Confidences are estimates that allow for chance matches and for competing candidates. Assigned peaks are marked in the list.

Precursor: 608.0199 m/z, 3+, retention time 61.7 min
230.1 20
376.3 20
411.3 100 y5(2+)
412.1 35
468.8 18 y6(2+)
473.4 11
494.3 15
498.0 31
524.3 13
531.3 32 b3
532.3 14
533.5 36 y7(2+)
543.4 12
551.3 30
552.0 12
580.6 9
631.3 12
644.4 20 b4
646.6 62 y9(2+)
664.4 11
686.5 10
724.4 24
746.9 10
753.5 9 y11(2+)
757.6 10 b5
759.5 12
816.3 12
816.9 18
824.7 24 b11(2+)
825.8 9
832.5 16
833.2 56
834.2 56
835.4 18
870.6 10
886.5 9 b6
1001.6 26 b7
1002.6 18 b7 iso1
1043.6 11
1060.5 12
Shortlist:
  [TMT6plex]-SVDLLEDAFAK[TMT6plex]R, confident, 99%
Calculated monoisotopic mass: 1821.0402 Da
Precursor error: -1.3 ppm
Share of listed intensity explained: 41%
Observed mass: 1821.038 Da

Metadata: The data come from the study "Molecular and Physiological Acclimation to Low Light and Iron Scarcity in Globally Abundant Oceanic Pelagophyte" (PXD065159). Sample source (organism): Pelagomonas calceolata. The protease here was trypsin. MS instrument: LTQ Orbitrap Velos | fragmentation: CID. Fragment m/z values are accurate only to about 0.5.